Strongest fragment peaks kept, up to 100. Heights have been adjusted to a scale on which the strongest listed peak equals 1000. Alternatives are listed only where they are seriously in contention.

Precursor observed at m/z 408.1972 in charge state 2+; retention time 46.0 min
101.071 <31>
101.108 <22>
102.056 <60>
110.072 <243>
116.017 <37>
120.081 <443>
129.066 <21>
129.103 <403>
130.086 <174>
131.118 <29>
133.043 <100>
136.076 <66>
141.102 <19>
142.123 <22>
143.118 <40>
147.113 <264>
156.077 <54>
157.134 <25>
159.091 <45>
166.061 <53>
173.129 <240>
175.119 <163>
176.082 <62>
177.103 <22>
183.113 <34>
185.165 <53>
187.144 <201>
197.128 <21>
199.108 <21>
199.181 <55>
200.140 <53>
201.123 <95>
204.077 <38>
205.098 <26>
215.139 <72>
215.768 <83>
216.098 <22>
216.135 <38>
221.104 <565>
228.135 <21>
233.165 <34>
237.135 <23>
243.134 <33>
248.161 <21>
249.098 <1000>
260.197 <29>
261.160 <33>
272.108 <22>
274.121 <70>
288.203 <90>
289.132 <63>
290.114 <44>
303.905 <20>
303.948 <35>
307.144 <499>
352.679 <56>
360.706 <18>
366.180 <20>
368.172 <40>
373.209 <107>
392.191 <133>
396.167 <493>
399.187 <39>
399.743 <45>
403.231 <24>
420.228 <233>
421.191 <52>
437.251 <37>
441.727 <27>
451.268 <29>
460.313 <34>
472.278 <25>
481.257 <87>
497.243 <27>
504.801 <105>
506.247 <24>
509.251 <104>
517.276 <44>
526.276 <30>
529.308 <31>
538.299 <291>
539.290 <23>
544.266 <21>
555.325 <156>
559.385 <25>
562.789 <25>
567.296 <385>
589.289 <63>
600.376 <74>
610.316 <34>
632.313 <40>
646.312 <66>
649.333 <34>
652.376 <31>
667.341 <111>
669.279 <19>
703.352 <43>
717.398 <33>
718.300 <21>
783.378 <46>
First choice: NGSHLC(+57.02)K
Probability: 80%
Observed mass: 814.380 Da
Peak assignments: {"y1+": 147.113, "y2+": 307.144, "y3+": 420.228, "b4+": 396.167, "b5+": 509.251, "b6+": 669.279, "y1-H2O+": 129.103, "y1-NH3+": 130.086, "y2-H2O+": 289.132, "y2-NH3+": 290.114, "a4+": 368.172, "parent-H2O++": 399.187, "Imm-K": 101.108, "Imm-H": 110.072, "Imm-C(cam)": 133.043}

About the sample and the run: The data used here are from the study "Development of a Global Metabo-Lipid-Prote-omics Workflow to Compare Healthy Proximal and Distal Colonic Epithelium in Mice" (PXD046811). Biological source: Mus musculus. Proximal and distal colonic epithelium of healthy wild-type mice were compared using a combined metabolomics, lipidomics and proteomics workflow. Each colon region was sampled from four mice in three biopsies each. The proteomics data are label-free. Conditions of this sample: genotype: wild type; health: healthy. Proteolytic enzyme: trypsin. Instrument used: Q Exactive HF-X. Fragmentation used: HCD.